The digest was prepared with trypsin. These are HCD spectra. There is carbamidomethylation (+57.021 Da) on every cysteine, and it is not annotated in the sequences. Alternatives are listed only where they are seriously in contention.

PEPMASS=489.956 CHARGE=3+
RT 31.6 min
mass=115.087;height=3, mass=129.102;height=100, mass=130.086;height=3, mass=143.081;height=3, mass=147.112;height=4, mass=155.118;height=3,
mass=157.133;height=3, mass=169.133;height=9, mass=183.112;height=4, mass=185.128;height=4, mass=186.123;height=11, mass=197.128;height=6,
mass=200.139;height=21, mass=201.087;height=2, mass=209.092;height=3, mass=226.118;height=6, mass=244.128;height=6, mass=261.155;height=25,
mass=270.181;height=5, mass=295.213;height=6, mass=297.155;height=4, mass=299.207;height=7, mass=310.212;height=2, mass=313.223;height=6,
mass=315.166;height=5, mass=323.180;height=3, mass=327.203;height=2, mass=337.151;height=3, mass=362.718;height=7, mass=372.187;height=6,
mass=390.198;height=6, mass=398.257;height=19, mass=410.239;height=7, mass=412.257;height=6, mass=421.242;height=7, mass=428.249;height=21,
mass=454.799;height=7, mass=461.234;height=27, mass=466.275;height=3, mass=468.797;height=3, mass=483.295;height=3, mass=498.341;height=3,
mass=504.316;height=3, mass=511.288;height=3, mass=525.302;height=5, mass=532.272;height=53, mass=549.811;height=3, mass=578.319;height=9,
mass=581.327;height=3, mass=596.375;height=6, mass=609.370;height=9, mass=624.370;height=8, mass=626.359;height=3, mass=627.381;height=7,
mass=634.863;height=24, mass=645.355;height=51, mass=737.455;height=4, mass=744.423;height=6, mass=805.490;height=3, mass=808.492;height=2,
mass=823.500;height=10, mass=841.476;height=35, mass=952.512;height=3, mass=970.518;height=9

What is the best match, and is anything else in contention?
AKLGKEPVLAAENK
ID confidence: 99%

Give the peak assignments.
int(AA-CO) 115.087, y1-H2O 129.102, y1-NH3 130.086, int(AA) 143.081, y1 147.112, int(LA-CO) 157.133, int(PV-CO) 169.133, b2-NH3 183.112, int(LA) 185.128, int(GK) 186.123, int(PV) 197.128, b2 200.139, int(AE) 201.087, y2-NH3 244.128, y2 261.155, b3-H2O 295.213, int(GKE-H2O) 297.155, int(KLG) 299.207, int(PVL) 310.212, b3 313.223, int(GKE) 315.166, y6++ 323.180, b7++ 362.718, y3-H2O 372.187, y3 390.198, b8++ 412.257, y8++ 421.242, int(LGKE) 428.249, y4 461.234, y13+++ 466.275, b9++ 468.797, b5 498.341, b10++ 504.316, y5 532.272, y10++ 549.811, y11++ 578.319, int(PVLAAE) 581.327, b6-H2O 609.370, b6 627.381, y12++ 634.863, y6 645.355, y7 744.423, b8-H2O 805.490, b8 823.500, y8 841.476, y9-H2O 952.512, y9 970.518